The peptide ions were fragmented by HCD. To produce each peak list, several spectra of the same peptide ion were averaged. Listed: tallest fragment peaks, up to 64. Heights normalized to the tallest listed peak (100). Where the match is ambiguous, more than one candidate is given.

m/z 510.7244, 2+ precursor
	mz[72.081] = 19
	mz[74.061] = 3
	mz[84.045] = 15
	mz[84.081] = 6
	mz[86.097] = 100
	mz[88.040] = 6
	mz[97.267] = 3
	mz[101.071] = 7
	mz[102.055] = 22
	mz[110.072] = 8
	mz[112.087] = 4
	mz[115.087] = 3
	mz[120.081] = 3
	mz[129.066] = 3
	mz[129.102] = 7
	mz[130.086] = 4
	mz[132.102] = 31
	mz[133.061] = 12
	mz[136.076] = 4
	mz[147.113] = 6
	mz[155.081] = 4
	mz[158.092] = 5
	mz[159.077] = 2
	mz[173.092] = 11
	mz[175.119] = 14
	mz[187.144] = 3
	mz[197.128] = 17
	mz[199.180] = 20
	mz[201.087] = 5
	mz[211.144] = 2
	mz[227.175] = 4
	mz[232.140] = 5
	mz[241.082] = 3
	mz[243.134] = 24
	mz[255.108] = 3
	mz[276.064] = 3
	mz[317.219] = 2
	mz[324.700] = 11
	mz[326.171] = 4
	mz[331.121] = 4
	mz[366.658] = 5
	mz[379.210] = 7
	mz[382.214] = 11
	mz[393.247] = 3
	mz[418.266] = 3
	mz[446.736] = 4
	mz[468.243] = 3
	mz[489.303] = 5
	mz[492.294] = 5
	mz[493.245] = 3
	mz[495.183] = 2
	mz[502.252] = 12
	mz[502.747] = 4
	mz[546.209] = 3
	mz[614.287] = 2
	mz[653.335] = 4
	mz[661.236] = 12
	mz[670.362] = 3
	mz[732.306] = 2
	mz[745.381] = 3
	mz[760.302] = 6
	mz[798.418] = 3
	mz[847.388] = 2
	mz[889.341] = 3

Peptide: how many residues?
A total of 8 residues.

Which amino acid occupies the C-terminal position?
L/I, leucine or isoleucine.

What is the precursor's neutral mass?
1019.434 Da, i.e. (m/z − 1.00728) × 2.

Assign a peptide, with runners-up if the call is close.
1. DC[+57.0215]NRDVEI: 99%

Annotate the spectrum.
m/z 86.097: imm. L/I
m/z 132.102: y1
m/z 243.134: y2-H2O
m/z 102.055: imm. E
m/z 72.081: imm. V
m/z 84.045: imm. E-H2O
m/z 661.236: b5
m/z 760.302: b6
m/z 88.040: a1
m/z 112.087: imm. R-NH3
m/z 331.121: b5^2
m/z 276.064: b2
m/z 889.341: b7
m/z 745.381: y6
m/z 546.209: b4
m/z 732.306: a6

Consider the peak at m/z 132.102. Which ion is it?
The peak at m/z 132.102 belongs to y1, i.e. the last residue (I), charge 1+.

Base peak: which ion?
Assignment for m/z 86.097: imm. L/I, i.e. the immonium ion of leucine or isoleucine.

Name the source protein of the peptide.
(S)-ureidoglycine aminohydrolase (allE, P75713), residues 254 to 261.

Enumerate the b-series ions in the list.
b2, b4, b5, b6 and b7.